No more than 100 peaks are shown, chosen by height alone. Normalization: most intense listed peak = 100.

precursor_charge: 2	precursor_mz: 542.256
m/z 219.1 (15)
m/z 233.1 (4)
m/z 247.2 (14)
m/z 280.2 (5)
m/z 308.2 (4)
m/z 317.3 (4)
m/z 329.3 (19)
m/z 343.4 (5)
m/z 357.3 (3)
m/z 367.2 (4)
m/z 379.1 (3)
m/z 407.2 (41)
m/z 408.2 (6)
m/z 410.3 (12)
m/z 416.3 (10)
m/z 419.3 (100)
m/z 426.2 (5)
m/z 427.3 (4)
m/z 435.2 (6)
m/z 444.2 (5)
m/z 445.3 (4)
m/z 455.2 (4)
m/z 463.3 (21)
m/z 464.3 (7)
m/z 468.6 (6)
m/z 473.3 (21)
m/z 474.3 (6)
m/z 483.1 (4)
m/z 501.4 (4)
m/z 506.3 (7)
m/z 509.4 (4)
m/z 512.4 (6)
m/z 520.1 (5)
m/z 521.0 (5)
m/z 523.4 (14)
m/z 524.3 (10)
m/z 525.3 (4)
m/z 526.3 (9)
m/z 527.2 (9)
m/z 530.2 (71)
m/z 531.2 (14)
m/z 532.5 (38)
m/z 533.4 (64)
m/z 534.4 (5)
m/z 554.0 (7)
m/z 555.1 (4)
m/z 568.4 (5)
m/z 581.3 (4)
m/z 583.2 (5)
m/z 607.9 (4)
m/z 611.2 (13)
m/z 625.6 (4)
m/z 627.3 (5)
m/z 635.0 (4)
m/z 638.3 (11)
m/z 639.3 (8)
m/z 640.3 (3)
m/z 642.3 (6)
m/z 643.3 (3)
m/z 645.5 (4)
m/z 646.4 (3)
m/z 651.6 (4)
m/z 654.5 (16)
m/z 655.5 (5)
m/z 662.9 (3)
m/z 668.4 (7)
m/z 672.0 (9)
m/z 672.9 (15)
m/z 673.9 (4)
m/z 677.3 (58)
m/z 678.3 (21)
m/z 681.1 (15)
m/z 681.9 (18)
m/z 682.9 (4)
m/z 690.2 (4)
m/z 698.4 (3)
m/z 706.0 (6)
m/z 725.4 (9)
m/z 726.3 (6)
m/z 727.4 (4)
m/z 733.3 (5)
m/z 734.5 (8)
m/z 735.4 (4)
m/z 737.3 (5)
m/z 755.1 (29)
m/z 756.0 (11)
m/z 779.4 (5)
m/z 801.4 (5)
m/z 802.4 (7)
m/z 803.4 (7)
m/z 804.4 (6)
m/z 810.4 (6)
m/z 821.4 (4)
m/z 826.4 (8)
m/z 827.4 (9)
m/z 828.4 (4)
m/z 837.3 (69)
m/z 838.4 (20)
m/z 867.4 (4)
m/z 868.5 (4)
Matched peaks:
329.3 y3 +PGR
416.3 y4 +S
473.3 y5 +G
530.2 y6 +G
677.3 y7 +F
837.3 y8 +C[Carbamidomethyl]
419.3 y8^2
247.2 b2 +FV
407.2 b3 +C[Carbamidomethyl]
611.2 b5 +FG
668.4 b6 +G
737.3 b7-H2O
219.1 a2
379.1 a3
526.3 a4
533.4 precursor-H2O^2
408.2 b3 M+1
474.3 y5 M+1
531.2 y6 M+1
678.3 y7 M+1
838.4 y8 M+1
Match: FVC[Carbamidomethyl]FGGSPGR
Match probability: 0.99
Competing matches: none
Calculated monoisotopic mass: 1082.4967 Da | Matched intensity: 51% | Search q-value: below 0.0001 | Observed mass: 1082.497 Da | Order not shown by the fragments: F1-V2, P8-R10

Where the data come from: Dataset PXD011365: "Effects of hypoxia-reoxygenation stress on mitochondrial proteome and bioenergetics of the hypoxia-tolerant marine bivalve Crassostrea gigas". The specimen is from Magallana gigas. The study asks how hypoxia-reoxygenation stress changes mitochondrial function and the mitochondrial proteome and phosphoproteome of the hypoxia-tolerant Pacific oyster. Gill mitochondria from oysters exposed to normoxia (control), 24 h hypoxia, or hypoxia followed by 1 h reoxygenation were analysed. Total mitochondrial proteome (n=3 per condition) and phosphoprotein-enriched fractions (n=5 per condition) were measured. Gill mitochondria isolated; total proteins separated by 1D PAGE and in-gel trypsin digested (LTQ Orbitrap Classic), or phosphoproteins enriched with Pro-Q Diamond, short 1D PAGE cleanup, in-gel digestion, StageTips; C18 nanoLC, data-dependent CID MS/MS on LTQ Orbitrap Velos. Conditions of this sample: material: gill mitochondria; extract: phosphoprotein-enriched mitochondrial proteins. The protein sample was treated with trypsin for digestion. Fragment m/z values are accurate only to about 0.5.